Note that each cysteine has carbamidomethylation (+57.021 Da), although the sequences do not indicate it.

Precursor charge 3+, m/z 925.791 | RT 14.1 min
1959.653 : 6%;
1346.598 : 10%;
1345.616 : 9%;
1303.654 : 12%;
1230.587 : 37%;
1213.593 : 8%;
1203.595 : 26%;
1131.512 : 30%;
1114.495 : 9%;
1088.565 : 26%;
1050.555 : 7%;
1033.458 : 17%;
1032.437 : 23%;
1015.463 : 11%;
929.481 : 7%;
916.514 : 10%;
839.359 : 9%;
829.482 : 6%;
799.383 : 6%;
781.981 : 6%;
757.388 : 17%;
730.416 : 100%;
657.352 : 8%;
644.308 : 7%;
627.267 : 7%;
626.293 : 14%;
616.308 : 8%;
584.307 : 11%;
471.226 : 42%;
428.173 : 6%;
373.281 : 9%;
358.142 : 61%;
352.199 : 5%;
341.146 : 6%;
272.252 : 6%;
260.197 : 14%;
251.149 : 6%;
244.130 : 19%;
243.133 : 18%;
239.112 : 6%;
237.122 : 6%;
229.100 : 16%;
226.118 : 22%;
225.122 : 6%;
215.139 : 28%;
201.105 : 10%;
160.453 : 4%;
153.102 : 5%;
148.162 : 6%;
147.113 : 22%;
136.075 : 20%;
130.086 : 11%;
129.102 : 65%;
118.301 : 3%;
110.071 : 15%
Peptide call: ELYTHLCDVVDKVDGDSVPMEILK (prob. 99%)
Elemental formula: C121H195N29O41S2
Theoretical neutral mass: 2774.3507 Da
Precursor neutral mass: 2774.351 Da
Residues the ladder does not order: E1-L2, Y3-H5, C7-D8, K12-V13, G15-D16, P19-E21
Annotated peaks:
m/z 147.11: y1
m/z 260.20: y2
m/z 373.28: y3
m/z 730.42: y6
m/z 829.48: y7
m/z 916.51: y8
m/z 1088.57: y10
m/z 1203.60: y11
m/z 243.13: b2
m/z 644.31: b5
m/z 757.39: b6
m/z 1032.44: b8
m/z 1131.51: b9
m/z 1230.59: b10
m/z 1345.62: b11
m/z 129.10: y1-H2O
m/z 130.09: y1-NH3
m/z 225.12: b2-H2O
m/z 626.29: b5-H2O
m/z 215.14: a2
m/z 616.31: a5
m/z 201.11: internal PM-CO
m/z 229.10: internal PM
m/z 239.11: internal TH
m/z 244.13: internal DK
m/z 251.15: internal HL
m/z 352.20: internal THL
m/z 358.14: internal PME
m/z 471.23: internal PMEI
m/z 584.31: internal PMEIL
m/z 110.07: H immonium
m/z 136.08: Y immonium

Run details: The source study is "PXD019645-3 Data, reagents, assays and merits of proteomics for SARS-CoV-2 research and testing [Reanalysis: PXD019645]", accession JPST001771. The study provides deep proteomes of cell line models used in SARS-CoV-2 research (Calu-3, Caco-2, ACE2-transfected A549, Vero E6) and follows proteome changes upon SARS-CoV-2 infection of Vero E6 cells. It also builds spectral libraries for DIA and PRM assays of viral proteins. Conditions of this sample: material: cells. Proteins were cut into peptides with trypsin. The instrument used was Orbitrap Fusion Lumos.